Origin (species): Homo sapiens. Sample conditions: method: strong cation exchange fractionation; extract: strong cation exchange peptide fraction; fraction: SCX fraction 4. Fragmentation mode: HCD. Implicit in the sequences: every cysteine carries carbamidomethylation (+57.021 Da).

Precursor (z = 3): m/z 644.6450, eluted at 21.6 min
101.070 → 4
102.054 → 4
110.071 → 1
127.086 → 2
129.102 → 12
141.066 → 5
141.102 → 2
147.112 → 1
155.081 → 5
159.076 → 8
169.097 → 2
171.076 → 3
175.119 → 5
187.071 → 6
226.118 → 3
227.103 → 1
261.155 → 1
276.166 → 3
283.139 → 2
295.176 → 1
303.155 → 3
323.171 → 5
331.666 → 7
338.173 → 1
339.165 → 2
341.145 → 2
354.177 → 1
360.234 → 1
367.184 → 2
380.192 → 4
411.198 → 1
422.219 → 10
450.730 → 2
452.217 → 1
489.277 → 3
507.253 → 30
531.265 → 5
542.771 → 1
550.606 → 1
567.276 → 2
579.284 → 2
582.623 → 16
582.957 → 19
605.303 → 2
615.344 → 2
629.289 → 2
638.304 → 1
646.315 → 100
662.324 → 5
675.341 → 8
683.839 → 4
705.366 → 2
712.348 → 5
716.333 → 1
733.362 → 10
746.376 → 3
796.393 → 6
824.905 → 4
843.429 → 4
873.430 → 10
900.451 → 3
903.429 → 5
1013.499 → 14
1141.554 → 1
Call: [+42.0106]-GSPGPAGPKGSPGEAGRPGEAG (60%); another sequence or form (40%)
Measured neutral mass: 1930.913 Da
Interpreted peaks:
m/z 102.054: imm. E
m/z 159.076: a2
m/z 187.071: b2
m/z 341.145: b4
m/z 582.623: y20+++
m/z 582.957: y20+++ 13C
m/z 683.839: y15++
m/z 712.348: y16++
m/z 796.393: y18++
m/z 824.905: y19++
m/z 873.430: y20++